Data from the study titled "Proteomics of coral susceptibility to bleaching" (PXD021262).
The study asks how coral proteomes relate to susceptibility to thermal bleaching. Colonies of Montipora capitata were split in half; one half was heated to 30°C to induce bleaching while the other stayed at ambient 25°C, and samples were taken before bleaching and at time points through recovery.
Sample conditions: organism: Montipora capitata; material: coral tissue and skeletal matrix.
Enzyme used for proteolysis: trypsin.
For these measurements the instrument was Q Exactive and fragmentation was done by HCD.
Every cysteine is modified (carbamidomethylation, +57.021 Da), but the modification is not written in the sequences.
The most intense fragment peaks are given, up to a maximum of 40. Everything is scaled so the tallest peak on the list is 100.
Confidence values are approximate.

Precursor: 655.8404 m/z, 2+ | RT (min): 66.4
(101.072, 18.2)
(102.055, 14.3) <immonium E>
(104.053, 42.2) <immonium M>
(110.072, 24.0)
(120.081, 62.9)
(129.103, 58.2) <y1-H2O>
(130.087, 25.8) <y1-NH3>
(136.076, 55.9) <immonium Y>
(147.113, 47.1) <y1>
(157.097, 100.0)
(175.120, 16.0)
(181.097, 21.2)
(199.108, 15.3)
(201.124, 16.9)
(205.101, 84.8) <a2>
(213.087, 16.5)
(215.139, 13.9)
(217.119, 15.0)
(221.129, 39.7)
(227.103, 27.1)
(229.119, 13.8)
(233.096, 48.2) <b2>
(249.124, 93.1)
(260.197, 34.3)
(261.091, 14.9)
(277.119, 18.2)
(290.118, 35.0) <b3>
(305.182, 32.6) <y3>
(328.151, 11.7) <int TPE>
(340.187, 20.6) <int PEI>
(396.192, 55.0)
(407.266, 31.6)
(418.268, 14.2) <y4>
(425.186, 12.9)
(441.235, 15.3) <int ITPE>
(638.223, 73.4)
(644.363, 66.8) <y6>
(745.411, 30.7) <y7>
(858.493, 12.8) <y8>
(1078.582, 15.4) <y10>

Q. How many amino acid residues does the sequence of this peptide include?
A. Peptide length = 12 residues.

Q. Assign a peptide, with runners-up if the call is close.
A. TMGYITPEITGK 99%

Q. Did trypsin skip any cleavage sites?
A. No site was missed.

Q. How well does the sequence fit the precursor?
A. The error is +5.7 ppm, given a calculated m/z of 655.8367.

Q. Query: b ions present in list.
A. b2 and b3.

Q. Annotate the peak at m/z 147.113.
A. m/z 147.113: y1, the last residue (K), charge 1+.